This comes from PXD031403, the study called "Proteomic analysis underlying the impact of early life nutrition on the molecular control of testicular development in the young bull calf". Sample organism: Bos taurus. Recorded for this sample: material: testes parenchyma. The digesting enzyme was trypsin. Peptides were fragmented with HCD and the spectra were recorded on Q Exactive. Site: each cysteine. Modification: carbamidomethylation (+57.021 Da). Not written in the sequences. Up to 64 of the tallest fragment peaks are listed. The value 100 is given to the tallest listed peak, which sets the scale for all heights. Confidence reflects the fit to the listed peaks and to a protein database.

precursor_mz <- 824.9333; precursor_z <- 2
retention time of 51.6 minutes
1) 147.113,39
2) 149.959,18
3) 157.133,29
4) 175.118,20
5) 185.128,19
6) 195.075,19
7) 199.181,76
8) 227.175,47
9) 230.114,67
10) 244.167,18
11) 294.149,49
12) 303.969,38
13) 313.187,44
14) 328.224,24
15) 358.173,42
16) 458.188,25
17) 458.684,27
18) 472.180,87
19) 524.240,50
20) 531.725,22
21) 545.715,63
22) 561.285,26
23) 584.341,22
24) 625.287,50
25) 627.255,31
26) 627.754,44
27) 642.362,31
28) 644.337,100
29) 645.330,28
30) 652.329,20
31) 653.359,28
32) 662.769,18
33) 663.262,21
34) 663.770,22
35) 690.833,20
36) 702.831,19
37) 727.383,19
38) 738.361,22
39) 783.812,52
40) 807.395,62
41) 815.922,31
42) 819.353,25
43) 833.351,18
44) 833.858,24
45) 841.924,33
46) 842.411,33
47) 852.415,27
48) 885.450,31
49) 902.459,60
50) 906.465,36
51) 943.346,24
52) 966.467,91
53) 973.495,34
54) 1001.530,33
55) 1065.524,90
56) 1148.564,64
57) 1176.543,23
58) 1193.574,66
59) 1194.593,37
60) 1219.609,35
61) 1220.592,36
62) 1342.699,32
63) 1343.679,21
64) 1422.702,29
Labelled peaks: y1 (147.11), y2 (294.15), y4 (524.24), y5 (625.29), y7 (852.42), y9 (1065.52), y10 (1193.57), y12 (1422.70), b2 (227.18), b3 (328.22), b5 (584.34), y5-CH4SO (561.29), y8-CH4SO (902.46), y9-CH4SO (1001.53), a2 (199.18), precursor-H2O²⁺ (815.92), int TQQ (358.17)
Peptide: LLTQQVNNLTTEM[Oxidation]K (prob. 99%)
Modifications: oxidation on M13
Calculated monoisotopic mass: 1647.8502 Da
Error: +1.1 ppm
Intensity explained: 32%
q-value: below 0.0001
Order not shown by the fragments: V6-N7, N8-L9, T11-E12